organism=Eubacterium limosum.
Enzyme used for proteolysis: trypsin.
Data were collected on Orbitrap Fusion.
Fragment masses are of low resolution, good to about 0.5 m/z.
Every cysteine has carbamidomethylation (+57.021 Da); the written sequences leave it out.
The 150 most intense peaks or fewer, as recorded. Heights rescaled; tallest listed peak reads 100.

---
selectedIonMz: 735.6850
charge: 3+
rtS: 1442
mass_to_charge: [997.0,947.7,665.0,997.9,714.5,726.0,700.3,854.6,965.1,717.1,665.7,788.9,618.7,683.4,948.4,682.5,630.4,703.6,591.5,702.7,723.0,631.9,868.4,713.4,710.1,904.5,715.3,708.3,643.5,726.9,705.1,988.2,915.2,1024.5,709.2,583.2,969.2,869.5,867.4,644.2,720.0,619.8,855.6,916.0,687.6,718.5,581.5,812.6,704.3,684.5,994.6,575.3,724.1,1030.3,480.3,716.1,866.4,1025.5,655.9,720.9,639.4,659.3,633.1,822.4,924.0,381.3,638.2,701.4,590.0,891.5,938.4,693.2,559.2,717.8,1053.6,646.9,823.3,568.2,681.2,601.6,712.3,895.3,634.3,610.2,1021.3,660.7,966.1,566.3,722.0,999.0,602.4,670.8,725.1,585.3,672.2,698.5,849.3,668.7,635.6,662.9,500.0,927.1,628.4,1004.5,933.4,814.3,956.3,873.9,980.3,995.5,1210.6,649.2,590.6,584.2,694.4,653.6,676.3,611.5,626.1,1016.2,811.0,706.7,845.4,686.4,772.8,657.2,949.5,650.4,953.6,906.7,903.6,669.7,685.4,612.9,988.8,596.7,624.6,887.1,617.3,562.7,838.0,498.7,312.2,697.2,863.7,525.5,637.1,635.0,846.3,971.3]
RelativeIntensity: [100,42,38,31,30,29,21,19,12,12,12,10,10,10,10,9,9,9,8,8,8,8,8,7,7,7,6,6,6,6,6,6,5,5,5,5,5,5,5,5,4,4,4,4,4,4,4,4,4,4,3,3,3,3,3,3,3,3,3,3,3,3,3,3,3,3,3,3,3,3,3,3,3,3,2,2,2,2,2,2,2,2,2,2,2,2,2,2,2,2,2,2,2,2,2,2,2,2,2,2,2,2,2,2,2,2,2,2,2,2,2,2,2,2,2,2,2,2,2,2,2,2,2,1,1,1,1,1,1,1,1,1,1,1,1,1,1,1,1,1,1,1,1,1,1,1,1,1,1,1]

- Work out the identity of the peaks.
  591.5,y10++
788.9,y13++
854.6,y14++
947.7,y16++
997.0,y17++
665.0,y17+++
702.7,y18+++
1024.5,b9+
1025.5,b9+ iso1

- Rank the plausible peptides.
  VIVSVMHEEGKM[Oxidation]DCNEIAK
Posterior probability: 0.98

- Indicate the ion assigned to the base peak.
  The ion at m/z 997.0 is y17++, corresponding to the last 17 residues (VSVMHEEGKMDCNEIAK), charge 2+.

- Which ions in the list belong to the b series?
  b9.